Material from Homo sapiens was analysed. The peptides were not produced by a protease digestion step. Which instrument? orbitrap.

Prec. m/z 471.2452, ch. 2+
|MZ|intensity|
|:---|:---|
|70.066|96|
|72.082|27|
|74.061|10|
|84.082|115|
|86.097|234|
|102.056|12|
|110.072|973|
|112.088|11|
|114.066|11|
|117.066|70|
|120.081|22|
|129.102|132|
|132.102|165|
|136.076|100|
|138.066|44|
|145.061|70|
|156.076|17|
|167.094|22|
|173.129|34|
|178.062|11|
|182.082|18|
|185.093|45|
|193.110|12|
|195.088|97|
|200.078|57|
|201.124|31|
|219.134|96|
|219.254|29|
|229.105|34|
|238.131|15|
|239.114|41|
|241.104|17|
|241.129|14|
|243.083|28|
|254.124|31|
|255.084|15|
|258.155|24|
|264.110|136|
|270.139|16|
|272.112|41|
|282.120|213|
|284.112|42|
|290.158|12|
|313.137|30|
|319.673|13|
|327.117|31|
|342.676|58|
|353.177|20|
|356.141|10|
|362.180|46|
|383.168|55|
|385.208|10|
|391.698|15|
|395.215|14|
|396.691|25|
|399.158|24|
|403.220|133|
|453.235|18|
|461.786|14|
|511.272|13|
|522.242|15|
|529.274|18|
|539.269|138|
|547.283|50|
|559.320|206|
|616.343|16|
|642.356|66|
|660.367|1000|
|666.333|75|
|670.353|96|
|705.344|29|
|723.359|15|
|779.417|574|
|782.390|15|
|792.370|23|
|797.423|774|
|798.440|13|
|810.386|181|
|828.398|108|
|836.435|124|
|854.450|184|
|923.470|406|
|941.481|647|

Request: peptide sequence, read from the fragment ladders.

The precursor appears at m/z 471.2452 with charge 2+; its neutral mass is 940.476 Da.

y ions, from the C-terminus, starting at water plus a proton (19.018):
y1 132.102: +113.084 = L/I
y2 219.134: +87.032 = S
y4 403.220: +184.086 = a mass that would fit P + S
y5 559.320: +156.100 = R
y6 660.367: +101.047 = T
y7 797.423: +137.056 = H
y8 854.450: +57.027 = G
From the last y ion to the intact peptide (MH+): 87.03 = S

The b ions, taken from the N-terminus, build up from a proton (1.007):
b2 145.061: +144.054 = a mass that would fit G + S
b3 282.120: +137.059 = H
b4 383.168: +101.048 = T
b5 539.269: +156.101 = R
b7 723.359: +184.090 = a mass that would fit P + S
b8 810.386: +87.027 = S
MH+ less water exceeds the last b ion by 113.09, corresponding to L/I

Sequence with mass gaps: SGHTR<184.090>SL. Each L may be isoleucine.

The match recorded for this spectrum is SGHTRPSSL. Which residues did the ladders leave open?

The gap of 184.090 is PS, calculated 184.085.
Calculated mass 940.473 Da; observed 940.476 Da.

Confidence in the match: firm, 99%
Fragment matches: 70.07 (P immonium) | 74.06 (T immonium) | 86.10 (L/I immonium) | 110.07 (H immonium) | 112.09 (R-NH3 immonium) | 117.07 (a2) | 132.10 (y1) | 145.06 (b2) | 167.09 (GH-CO internal) | 185.09 (PS internal) | 195.09 (GH internal) | 201.12 (y2-H2O) | 219.13 (y2) | 239.11 (HT internal) | 254.12 (a3) | 258.16 (TR internal) | 264.11 (b3-H2O) | 270.14 (b5++) | 282.12 (b3) | 353.18 (b7-H2O++) | 362.18 (b7++) | 383.17 (b4) | 385.21 (y4-H2O) | 395.22 (HTR internal) | 396.69 (b8-H2O++) | 403.22 (y4) | 511.27 (a5) | 522.24 (b5-NH3) | 539.27 (b5) | 559.32 (y5) | 642.36 (y6-H2O) | 660.37 (y6) | 705.34 (b7-H2O) | 723.36 (b7) | 779.42 (y7-H2O) | 782.39 (a8) | 792.37 (b8-H2O) | 797.42 (y7) | 810.39 (b8) | 836.44 (y8-H2O) | 854.45 (y8) | 941.48 (prec)